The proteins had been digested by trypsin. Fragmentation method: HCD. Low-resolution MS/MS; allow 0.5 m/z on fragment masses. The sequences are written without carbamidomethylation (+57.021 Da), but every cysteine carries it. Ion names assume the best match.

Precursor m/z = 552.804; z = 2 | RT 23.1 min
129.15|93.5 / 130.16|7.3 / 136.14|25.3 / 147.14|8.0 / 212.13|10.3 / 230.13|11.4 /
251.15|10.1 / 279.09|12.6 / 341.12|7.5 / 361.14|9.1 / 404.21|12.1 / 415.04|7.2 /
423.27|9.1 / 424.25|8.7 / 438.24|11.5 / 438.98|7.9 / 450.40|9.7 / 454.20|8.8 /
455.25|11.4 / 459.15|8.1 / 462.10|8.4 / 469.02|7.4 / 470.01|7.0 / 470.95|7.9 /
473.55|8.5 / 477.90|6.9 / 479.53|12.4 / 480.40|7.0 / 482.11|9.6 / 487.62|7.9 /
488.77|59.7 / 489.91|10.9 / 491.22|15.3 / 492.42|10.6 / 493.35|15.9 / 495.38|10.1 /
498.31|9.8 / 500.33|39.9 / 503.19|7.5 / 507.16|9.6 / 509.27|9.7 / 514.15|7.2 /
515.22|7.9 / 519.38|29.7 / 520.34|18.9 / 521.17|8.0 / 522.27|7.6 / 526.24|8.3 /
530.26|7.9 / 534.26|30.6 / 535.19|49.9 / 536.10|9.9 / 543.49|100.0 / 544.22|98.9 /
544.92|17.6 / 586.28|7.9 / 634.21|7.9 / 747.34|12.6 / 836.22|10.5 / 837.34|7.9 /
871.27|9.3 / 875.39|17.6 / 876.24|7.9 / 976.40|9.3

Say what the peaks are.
{"y1": 147.14, "y3": 404.21, "y4": 519.38, "y5": 634.21, "y6": 747.34, "y7": 875.39, "y7++": 438.24, "y8": 976.40, "y8++": 488.77, "b2": 230.13, "b5": 586.28, "y1-H2O": 129.15, "b2-H2O": 212.13, "b3-NH3": 341.12, "b4-NH3": 454.20, "prec-H2O++": 543.49, "y7 isotope": 876.24}

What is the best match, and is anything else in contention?
KTQLDDRTK (99%)

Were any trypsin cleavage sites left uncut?
The number of missed sites is 2: after K1 and R7.

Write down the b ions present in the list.
b2 and b5.